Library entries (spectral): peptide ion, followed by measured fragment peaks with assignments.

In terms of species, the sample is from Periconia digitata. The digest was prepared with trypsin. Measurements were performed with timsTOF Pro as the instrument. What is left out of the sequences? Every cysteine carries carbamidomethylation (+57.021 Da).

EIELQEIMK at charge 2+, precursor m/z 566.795
215.135 55 a2
225.117 40 b2-18
243.129 27 b2
278.145 34 y2
324.665 27 y5^2+
326.169 27
354.161 72 b3-18
371.188 27 int(ELQ)
382.714 21
391.230 167 y3
416.756 21
421.244 49
439.247 37
443.219 23
467.247 33 b4-18
484.270 23 int(IELQ)
500.225 87
502.263 70 y4-18
515.239 21
520.274 186 y4
545.778 24
568.774 31
579.269 20
594.185 17
595.305 42 b5-18
597.301 19
613.300 37
614.309 61
621.395 22
630.322 46 y5-18
631.309 139 y5-17
637.301 17
648.332 473 y5
650.327 19
655.317 21
664.414 30
666.438 25
705.209 19
707.338 35
724.344 25 b6-18
726.383 33
736.411 18
739.396 24
743.415 73 y6-18
745.348 66
761.417 497 y6
763.517 16
767.400 41
780.428 17
802.406 23
855.430 20 b7
864.472 25
872.452 77 y7-18
873.463 225
877.432 19
886.399 20
890.457 999 y7
898.433 67
951.465 31
954.572 18
965.524 116
969.473 79
1003.550 34 y8
1782.686 22
Conf.: near certain

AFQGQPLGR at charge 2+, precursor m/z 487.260
105.819 21
219.104 18
221.504 27
226.116 16 int(QP)
232.137 23 y2
236.137 18
276.130 34 int(FQ)
314.138 19
329.189 24
335.176 26
347.164 28 b3
361.190 62
363.835 28
368.170 17
369.699 50 y7-17^2+
378.712 28
381.754 21
393.179 16
394.156 26
404.188 49 b4
406.253 19
421.217 23
425.246 44 y4-17
426.182 37
434.709 71
438.201 21
442.273 539 y4
445.277 21
451.744 121 y8^2+
460.232 16
462.224 19
470.229 46
478.758 35 prec-17^2+
480.182 19
491.231 21
495.233 16
515.222 31 b5-17
530.320 17
553.314 88 y5-17
568.894 16
570.334 163 y5
593.274 24
609.352 18
610.323 42 y6-17
610.412 29
627.354 999 y6
631.385 28
668.372 34
693.398 26
708.372 17
737.411 77
738.253 17
738.382 290 y7-17
744.410 69
755.411 959 y7
756.514 18
757.420 28
759.416 20
767.381 34
815.452 22
825.437 35
887.210 20
902.470 42 y8
1161.592 29
Conf.: near certain

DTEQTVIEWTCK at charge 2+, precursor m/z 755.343
328.111 14 b3-18
408.186 20 y3
422.212 14
503.188 10
522.253 10
532.302 11
539.207 12
541.218 18
557.217 29 b5-18
573.758 16
575.230 22 b5
594.266 29 y4
632.756 12
637.279 12
639.297 20
647.310 10 y10^2+
656.283 49 b6-18
658.330 17
671.754 18
674.297 13 b6
682.298 42
692.263 12
723.316 101 y5
733.838 21
737.304 24
747.847 54
787.387 17 b7
819.390 13
836.397 101 y6
838.392 26
850.399 14
852.401 10
876.420 15
916.410 13 b8
935.461 68 y7
1036.510 97 y8
1059.406 15
1164.561 19 y9
1252.581 14
1320.578 29
1366.545 19
1375.586 21
1394.636 20 y11
1409.598 19
1418.670 49
1449.644 40
1465.668 226
1491.688 248
1509.694 999 prec
1511.700 197
1792.980 11
1897.931 31
Conf.: near certain

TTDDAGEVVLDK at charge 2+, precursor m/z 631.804
262.139 14 y2
371.205 13 y7-18^2+
375.214 18 y3
387.165 13
449.162 17
473.246 22 y9^2+
486.169 14
501.749 13
503.245 19
506.223 17
508.207 21
530.279 14
532.244 23
544.321 19
560.228 14
565.753 12
569.192 12
573.350 55 y5
581.277 13 y11^2+
601.283 21
604.362 14
613.727 19
622.809 63 prec-18^2+
624.297 37
636.241 13
654.328 12
702.405 36 y6
704.331 26
710.390 13
714.348 55
727.399 224
759.424 119 y7
764.383 33
772.382 52
779.391 19
790.325 12
800.438 14
809.815 13
830.449 55 y8
835.407 13
838.440 23
856.450 14
872.423 17
873.433 34
884.391 13
890.444 14
892.422 27
915.414 14
931.424 18
945.481 111 y9
947.556 55
949.454 34
953.404 14
1012.538 79
1019.490 52
1043.504 19 y10-17
1046.473 12
1060.506 264 y10
1064.496 19
1161.557 20 y11
1162.560 55
1188.535 15
1243.608 159
1262.644 999
Conf.: near certain